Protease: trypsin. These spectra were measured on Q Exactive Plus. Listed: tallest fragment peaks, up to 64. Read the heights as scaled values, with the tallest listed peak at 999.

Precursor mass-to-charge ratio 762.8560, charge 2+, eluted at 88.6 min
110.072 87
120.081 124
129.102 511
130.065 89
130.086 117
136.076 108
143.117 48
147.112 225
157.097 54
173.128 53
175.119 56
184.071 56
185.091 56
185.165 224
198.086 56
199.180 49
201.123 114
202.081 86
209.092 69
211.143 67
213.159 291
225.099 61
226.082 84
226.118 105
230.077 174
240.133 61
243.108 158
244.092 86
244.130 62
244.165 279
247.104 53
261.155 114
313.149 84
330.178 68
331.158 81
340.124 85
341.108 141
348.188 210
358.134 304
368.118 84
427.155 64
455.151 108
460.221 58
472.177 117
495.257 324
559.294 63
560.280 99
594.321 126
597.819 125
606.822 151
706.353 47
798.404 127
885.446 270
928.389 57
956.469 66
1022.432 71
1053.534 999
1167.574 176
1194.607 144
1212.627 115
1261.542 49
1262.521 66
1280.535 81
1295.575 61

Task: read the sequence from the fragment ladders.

The precursor, m/z 762.8560 with charge state 2+, has neutral mass 1523.697 Da.

y ions: C-terminus first, starting mass water plus a proton (19.018):
y1 147.112: +128.094 = K
y2 261.155: +114.043 = N
y3 348.188: +87.033 = S
y4 495.257: +147.069 = F
y5 594.321: +99.064 = V
y7 798.404: +204.083 = a gap that could be F + G
y8 885.446: +87.042 = S
y9 956.469: +71.023 = A
y10 1053.534: +97.065 = P
y11 1167.574: +114.040 = N
Gap between the last y ion and the whole peptide (MH+): 357.13 = a stretch of undetermined residues

b ladder as read from the N-terminus, with a proton (1.007) as the base:
b2 230.077: +229.070 = a gap that could be D + N
b3 358.134: +128.057 = Q
b4 472.177: +114.043 = N

These steps get as far as <229.070>QNPAS<204.083>VFSNK, leaving the gaps open.

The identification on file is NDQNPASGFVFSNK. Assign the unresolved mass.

229.070 Da is ND, whose residues add up to 229.070.
204.083 Da is GF, whose residues add up to 204.090.
The peptide's calculated mass is 1523.700 Da.

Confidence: 0.99
Fragment matches:
- imm(F), 120.08
- y1-H2O, 129.10
- y1-NH3, 130.09
- y1, 147.11
- a2, 202.08
- b2, 230.08
- internal-QN, 243.11
- internal-DQ, 244.09
- y2-NH3, 244.13
- y2, 261.16
- internal-PASG, 313.15
- y3-H2O, 330.18
- y3-NH3, 331.16
- b3-H2O, 340.12
- b3-NH3, 341.11
- y3, 348.19
- b3, 358.13
- b4-NH3, 455.15
- internal-PASGF, 460.22
- b4, 472.18
- y4, 495.26
- y5, 594.32
- y7, 798.40
- y8, 885.45
- y9, 956.47
- y10, 1053.53
- y11, 1167.57